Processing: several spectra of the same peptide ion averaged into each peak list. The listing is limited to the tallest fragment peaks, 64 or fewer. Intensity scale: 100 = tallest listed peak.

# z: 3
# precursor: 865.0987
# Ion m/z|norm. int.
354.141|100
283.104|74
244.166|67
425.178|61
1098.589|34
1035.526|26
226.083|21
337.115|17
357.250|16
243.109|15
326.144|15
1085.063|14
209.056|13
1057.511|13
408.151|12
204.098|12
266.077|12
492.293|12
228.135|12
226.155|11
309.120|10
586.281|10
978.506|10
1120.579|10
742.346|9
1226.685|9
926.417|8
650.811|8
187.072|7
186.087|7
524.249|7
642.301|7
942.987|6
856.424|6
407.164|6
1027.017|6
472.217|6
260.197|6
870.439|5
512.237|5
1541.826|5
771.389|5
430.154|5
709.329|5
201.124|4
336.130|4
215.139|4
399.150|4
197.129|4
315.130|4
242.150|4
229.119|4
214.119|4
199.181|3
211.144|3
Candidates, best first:
  Q(pyro)NGAAVNAEDVDSLKPGDEIMVLPK	0.99
PTMs: cyclisation to pyroglutamate on Q1
Formula: C111H181N29O40S
Matched intensity: 80%
Bond coverage: 12 of 24
What each peak is: 186.09 is internal NA | 201.12 is internal SL | 209.06 is b2-17 | 211.14 is internal LP | 214.12 is internal VN | 226.08 is b2 | 226.16 is y2-18 | 242.15 is internal AAV | 243.11 is internal NGA | 244.17 is y2 | 266.08 is b3-17 | 283.10 is b3 | 315.13 is internal NAE | 326.14 is a4 | 336.13 is b4-18 | 337.12 is b4-17 | 354.14 is b4 | 357.25 is y3 | 399.15 is internal PGDE | 407.16 is b5-18 | 408.15 is b5-17 | 425.18 is b5 | 430.15 is internal NAED | 512.24 is internal PGDEI | 524.25 is b6 | 709.33 is b8 | 942.99 is y17(2+) | 978.51 is y18(2+) | 1027.02 is y19-17(2+) | 1035.53 is y19(2+) | 1085.06 is y20(2+) | 1098.59 is y10 | 1120.58 is y21(2+) | 1226.69 is y11 | 1541.83 is y14

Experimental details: Species of origin: Escherichia coli. How were the ions fragmented? By HCD.